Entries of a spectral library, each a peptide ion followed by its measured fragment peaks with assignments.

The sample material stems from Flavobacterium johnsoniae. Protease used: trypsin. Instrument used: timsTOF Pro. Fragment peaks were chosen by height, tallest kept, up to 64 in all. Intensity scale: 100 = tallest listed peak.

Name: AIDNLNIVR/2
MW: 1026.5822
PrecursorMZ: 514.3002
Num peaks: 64
213.16 2
228.13 4
231.08 3
244.16 2
254.15 2
295.19 3
325.15 4
370.18 2
372.73 3
389.21 3
414.20 3 b4
429.25 2
442.29 3
462.26 4
467.26 2
497.28 6
499.28 3
501.32 21 y4
507.24 4
510.25 7
527.28 5 b5
528.29 2
530.26 3
542.28 2
553.31 3
614.40 18 y5
624.29 3 b6-NH3
628.39 3
638.37 2
645.39 2
658.39 2
669.36 2
679.33 4
683.37 2
687.33 3
708.19 3
715.34 4
725.40 3
728.44 16 y6
732.71 2
752.39 3
752.82 2
755.33 3
759.43 3
762.37 3
768.41 3
775.49 3
801.42 4
817.42 2
819.43 3
826.44 8 y7-NH3
828.34 3
842.43 4
843.47 100 y7
847.51 4
854.45 10
881.46 4
883.48 3
897.44 3
914.52 2
926.53 3
1063.62 3
1208.57 8
1689.94 5
Conf.: 0.99

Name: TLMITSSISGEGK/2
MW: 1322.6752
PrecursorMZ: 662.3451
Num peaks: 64
216.14 4
267.11 3
346.18 15 b3
391.20 4
415.21 4
429.28 6
431.27 7 a4
433.72 3
442.21 4
458.74 3
459.27 5 b4
477.23 6 y5
499.58 4
516.26 4
523.26 3
534.09 3
535.24 3
546.27 8 y11-H2O++
559.31 5
576.77 3
585.63 4
591.32 6
599.30 3
618.20 3
618.32 4
624.27 3
633.80 5
638.85 3
644.34 3
651.76 3
655.99 3
660.33 8 y7-NH3
664.28 4
677.35 16 y7
684.33 3
698.33 3
719.34 6
743.34 3
745.35 4
750.85 3
764.38 28 y8
775.31 3
780.64 3
786.91 3
790.70 4
814.36 3
833.44 3
855.39 3
859.36 3
865.42 100 y9
866.74 4
867.43 7
954.48 3
959.47 5
978.52 34 y10
1008.45 3
1073.54 5
1109.56 65 y11
1111.55 3
1157.50 3
1257.50 3
1305.66 9
1332.59 3
1604.87 5
Conf.: 0.99